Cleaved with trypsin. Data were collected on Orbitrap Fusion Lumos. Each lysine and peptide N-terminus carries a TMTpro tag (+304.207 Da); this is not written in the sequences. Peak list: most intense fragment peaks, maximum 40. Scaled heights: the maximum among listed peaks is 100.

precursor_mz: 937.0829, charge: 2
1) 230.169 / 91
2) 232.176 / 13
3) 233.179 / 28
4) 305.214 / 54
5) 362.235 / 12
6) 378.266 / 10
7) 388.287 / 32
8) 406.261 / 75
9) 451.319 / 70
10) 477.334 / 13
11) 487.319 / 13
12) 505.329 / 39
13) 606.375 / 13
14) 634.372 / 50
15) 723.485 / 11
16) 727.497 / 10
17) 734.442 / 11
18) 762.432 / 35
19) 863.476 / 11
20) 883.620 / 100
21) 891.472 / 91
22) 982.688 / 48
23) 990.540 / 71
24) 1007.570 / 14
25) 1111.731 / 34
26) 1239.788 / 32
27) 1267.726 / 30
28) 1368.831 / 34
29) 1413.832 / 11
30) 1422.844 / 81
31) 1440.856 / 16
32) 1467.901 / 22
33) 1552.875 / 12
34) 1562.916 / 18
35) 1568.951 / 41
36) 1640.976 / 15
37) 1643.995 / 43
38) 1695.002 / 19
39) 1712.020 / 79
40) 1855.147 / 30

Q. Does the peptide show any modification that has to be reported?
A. None to report.

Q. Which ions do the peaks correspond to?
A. 451.319 is y1 +K; 883.620 is y2 +K; 982.688 is y3 +V; 1111.731 is y4 +E; 1239.788 is y5 +Q; 1368.831 is y6 +E; 1467.901 is y7 +V; 406.261 is b1 +T; 505.329 is b2 +V; 634.372 is b3 +E; 762.432 is b4 +Q; 891.472 is b5 +E; 990.540 is b6 +V; 1422.844 is b7 +K; 487.319 is b2-18; 378.266 is a1; 477.334 is a2; 606.375 is a3; 863.476 is a5; 305.214 is tag ion

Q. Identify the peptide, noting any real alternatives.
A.
* TVEQEVKK (confidence 99%)

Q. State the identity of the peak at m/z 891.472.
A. The peak at m/z 891.472 belongs to b5, i.e. the first 5 residues (TVEQE), charge 1+.

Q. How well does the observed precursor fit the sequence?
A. The theoretical value, m/z 937.0824, yields a relative error of +0.6 ppm.